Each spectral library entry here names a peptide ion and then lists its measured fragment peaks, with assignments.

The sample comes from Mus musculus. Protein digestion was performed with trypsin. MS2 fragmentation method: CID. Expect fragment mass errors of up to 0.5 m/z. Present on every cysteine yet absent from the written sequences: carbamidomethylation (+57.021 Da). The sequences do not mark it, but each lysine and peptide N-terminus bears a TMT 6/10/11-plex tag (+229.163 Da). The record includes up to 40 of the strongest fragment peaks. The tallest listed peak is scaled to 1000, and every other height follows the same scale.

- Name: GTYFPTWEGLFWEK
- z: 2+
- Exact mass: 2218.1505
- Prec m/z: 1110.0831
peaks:
376.26, 150 (y1)
505.27, 167 (y2)
551.12, 375 (b3)
552.05, 102 (b3 M+1)
670.19, 331 (a4)
671.23, 125
691.23, 246 (y3)
698.24, 616 (b4)
699.18, 266 (b4 M+1)
838.26, 191 (y4)
839.36, 193
896.42, 108 (b6)
921.28, 104
1008.37, 336 (y6)
1009.56, 332
1058.17, 99
1078.51, 175
1084.00, 260
1088.40, 248
1089.73, 294
1092.68, 685
1101.33, 359 (parent-H2O^2)
1102.05, 106
1137.44, 114 (y7)
1138.28, 103 (y7 M+1)
1153.66, 103
1211.38, 195 (b8)
1212.50, 276
1226.26, 132
1256.08, 181
1324.69, 160
1381.46, 98 (b10)
1382.72, 270
1521.63, 389 (y10)
1522.63, 1000
1523.57, 229
1529.63, 227
1669.65, 313
1844.61, 261
1990.60, 111
END
Match probability: 99%